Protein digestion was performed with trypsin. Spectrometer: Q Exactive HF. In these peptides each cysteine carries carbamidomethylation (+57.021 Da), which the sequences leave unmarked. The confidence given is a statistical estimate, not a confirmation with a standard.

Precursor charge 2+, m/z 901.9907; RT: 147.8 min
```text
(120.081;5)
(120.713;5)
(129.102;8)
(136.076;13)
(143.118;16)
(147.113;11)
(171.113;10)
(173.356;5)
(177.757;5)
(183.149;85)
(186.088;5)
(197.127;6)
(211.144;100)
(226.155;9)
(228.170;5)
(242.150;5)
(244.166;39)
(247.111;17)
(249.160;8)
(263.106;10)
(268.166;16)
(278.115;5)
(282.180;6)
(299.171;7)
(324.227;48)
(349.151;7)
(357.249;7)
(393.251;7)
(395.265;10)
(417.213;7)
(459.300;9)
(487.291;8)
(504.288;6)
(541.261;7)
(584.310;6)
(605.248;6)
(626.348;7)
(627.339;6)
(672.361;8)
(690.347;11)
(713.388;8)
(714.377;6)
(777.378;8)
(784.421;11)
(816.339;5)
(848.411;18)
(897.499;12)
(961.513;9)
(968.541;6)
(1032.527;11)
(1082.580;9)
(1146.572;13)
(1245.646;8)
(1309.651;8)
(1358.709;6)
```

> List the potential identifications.
AVPLLYNALASGEM(ox)LPK
ID confidence: almost certain

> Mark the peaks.
y1-H2O = 129.10, imm(Y) = 136.08, a2 = 143.12, y1 = 147.11, b2 = 171.11, y2-H2O = 226.16, y2 = 244.17, b3 = 268.17, int(NAL) = 299.17, int(PLL) = 324.23, int(YNA) = 349.15, y3 = 357.25, int(PLLY) = 487.29, y4 = 504.29, y6-CH4SO = 626.35, y6 = 690.35, y7 = 777.38, y8-CH4SO = 784.42, y8 = 848.41, y9-CH4SO = 897.50, y9 = 961.51, y10-CH4SO = 968.54, y10 = 1032.53, y11-CH4SO = 1082.58, y11 = 1146.57, y12-CH4SO = 1245.65, y12 = 1309.65